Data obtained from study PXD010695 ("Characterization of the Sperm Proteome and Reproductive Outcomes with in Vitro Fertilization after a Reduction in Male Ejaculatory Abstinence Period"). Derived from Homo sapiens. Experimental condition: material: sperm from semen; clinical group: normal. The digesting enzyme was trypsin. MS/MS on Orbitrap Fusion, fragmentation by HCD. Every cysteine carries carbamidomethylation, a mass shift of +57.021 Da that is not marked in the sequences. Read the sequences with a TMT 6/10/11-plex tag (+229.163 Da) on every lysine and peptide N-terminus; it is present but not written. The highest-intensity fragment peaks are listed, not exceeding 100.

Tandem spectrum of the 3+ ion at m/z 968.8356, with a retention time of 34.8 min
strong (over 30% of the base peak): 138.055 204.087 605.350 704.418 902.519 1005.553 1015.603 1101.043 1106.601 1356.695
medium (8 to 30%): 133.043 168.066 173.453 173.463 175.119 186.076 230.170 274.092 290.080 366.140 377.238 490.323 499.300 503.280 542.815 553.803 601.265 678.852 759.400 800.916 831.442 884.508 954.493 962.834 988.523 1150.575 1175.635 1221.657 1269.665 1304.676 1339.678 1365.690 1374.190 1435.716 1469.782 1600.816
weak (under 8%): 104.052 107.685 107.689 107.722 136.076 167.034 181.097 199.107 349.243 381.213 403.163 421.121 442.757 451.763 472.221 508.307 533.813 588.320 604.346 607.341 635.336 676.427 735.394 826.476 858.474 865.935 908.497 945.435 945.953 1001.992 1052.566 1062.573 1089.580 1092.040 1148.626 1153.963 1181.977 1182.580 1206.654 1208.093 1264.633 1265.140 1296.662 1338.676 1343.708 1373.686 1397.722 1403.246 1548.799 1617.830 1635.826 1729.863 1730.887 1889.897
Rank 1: FIDVPTLCEMLSYTPSSSKDR [99%]
Modified residues: only the fixed ones
Theoretical neutral mass: 2903.4815 Da
Mass error: +1.2 ppm
Share of listed intensity explained: 71%
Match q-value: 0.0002
From protein: Mannose-6-phosphate isomerase (MPI, P34949)
Location: 302-322
Fragment matches: 104.05 (M immonium) | 133.04 (C(cam) immonium) | 136.08 (Y immonium) | 175.12 (y1) | 181.10 (int. PT-H2O) | 199.11 (int. PT) | 230.17 (whole tag) | 290.08 (int. CE) | 349.24 (a1) | 377.24 (b1) | 403.16 (int. LCE) | 421.12 (int. CEM) | 472.22 (int. PTLC) | 490.32 (b2) | 503.28 (y7++) | 553.80 (y8++) | 601.27 (int. PTLCE) | 605.35 (b3) | 635.34 (y9++) | 676.43 (a4) | 678.85 (y10++) | 704.42 (b4) | 735.39 (y11++) | 800.92 (y12++) | 831.44 (int. PSSSKD) | 884.51 (b6-H2O) | 902.52 (b6) | 908.50 (y6) | 962.83 (precursor-H2O+++) | 988.52 (y7-NH3) | 1001.99 (y15++) | 1005.55 (y7) | 1015.60 (b7) | 1089.58 (y8-NH3) | 1092.04 (y17-H2O++) | 1101.04 (y17++) | 1106.60 (y8) | 1150.58 (y18++) | 1175.64 (b8) | 1208.09 (y19++) | 1264.63 (y20++) | 1265.14 (y20++ isotope) | 1269.67 (y9) | 1304.68 (b9) | 1338.68 (y10-H2O) | 1339.68 (y10-NH3) | 1356.70 (y10) | 1365.69 (b20++) | 1435.72 (b10) | 1469.78 (y11) | 1548.80 (b11) | 1600.82 (y12) | 1617.83 (b12-H2O) | 1635.83 (b12) | 1729.86 (y13) | 1889.90 (y14)